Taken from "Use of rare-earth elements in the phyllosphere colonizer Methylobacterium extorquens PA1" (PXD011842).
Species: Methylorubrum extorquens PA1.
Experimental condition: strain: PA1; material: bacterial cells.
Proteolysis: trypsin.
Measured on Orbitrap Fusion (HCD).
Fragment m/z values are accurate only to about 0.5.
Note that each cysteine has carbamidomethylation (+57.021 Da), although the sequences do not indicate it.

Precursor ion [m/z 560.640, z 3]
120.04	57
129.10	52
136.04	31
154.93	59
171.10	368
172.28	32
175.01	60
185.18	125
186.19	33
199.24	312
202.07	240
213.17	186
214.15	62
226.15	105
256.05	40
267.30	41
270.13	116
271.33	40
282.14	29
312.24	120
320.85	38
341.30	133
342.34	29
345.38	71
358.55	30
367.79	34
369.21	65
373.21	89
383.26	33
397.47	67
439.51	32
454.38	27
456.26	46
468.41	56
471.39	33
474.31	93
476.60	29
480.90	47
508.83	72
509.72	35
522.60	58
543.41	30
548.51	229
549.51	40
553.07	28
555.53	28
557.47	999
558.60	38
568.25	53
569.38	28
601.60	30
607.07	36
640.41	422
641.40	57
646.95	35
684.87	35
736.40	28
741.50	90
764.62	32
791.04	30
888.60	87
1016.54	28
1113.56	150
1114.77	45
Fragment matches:
y2	312.24
y4	543.41
y5	640.41
y7	888.60
y9	1016.54
y9²⁺	508.83
y10	1113.56
y10²⁺	557.47
y11²⁺	607.07
y15²⁺	791.04
b2	199.24
b5	468.41
y10-H2O²⁺	548.51
a2	171.10
y6 or y14²⁺	741.50
y5 isotope	641.40
Candidates: {"VVLVGVPGAFTPACHR": "98%"}
Modifications: only the fixed ones
Share of listed intensity explained: 53%
Bond coverage: 9 of 15
Measured neutral mass: 1678.898 Da
Residues whose order the peaks leave open: L3-G5, G8-A9, F10-T11, A13-C14, H15-R16